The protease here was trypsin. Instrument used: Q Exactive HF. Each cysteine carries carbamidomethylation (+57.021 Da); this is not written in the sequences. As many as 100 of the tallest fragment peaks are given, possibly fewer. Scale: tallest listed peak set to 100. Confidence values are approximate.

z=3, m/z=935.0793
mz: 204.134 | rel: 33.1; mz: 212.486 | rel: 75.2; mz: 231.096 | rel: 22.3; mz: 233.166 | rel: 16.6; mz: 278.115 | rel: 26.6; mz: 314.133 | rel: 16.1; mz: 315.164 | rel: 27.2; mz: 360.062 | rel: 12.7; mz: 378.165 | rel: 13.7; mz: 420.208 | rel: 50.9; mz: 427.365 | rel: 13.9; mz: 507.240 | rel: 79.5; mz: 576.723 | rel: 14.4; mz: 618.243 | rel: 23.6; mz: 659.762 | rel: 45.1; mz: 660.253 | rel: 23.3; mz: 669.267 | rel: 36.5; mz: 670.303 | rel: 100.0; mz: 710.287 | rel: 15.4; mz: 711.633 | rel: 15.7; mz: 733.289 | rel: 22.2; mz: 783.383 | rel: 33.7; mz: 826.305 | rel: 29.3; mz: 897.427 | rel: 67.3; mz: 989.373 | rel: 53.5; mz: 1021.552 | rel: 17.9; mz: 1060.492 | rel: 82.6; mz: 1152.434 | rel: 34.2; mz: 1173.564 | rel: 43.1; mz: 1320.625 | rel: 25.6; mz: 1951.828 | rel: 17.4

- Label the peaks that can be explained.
  y(2)	204.134
TE internal	231.096
YN internal	278.115
y(3)-H2O	315.164
TEF internal	378.165
y(4)	420.208
y(5)	507.240
b(8)++	576.723
b(9)-H2O++	618.243
b(10)-NH3++	669.267
y(6)	670.303
b(11)-H2O++	733.289
y(7)	783.383
b(6)	826.305
y(8)	897.427
b(7)	989.373
y(9)	1060.492
b(8)	1152.434
y(10)	1173.564
y(11)	1320.625

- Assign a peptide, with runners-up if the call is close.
  - NEK(ac)CHDYYTTEFLYNLYSSEGK 98%